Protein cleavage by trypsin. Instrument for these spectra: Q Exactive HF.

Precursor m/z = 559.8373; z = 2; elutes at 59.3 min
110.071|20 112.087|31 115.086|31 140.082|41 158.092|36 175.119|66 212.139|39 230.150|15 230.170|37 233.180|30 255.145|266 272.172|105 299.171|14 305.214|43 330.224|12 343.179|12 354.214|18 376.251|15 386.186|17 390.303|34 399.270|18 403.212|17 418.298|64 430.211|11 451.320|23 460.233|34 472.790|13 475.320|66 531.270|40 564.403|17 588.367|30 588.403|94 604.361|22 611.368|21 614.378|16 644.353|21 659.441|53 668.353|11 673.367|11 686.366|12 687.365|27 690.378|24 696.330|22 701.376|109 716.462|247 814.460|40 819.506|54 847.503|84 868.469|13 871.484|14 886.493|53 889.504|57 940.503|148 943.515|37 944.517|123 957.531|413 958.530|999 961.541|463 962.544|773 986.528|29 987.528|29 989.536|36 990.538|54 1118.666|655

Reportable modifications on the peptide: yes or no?
Yes. On the peptide: a TMTpro tag on the N-terminus.

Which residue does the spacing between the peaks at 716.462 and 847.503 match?
gap=131.041; residue=methionine (M); residue mass=131.040

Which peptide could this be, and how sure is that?
(+304.21)-LGLAGMPR
Est. probability: 0.99

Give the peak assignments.
112.087: imm(R-NH3), 158.092: y1-NH3, 175.119: y1, 255.145: y2-NH3, 272.172: y2, 299.171: internal GLAG, 305.214: intact tag, 386.186: y3-NH3, 390.303: a1, 403.212: y3, 418.298: b1, 460.233: y4, 475.320: b2, 531.270: y5, 588.403: b3, 644.353: y6, 659.441: b4, 701.376: y7, 716.462: b5, 819.506: a6, 847.503: b6, 1118.666: parent

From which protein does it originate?
Cytochrome c oxidase subunit 1 (Mt-co1, P05503), residues 431 to 438 (shared; other genes: 2).

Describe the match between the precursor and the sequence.
That is an error of -0.2 ppm, since the calculated m/z is 559.8374.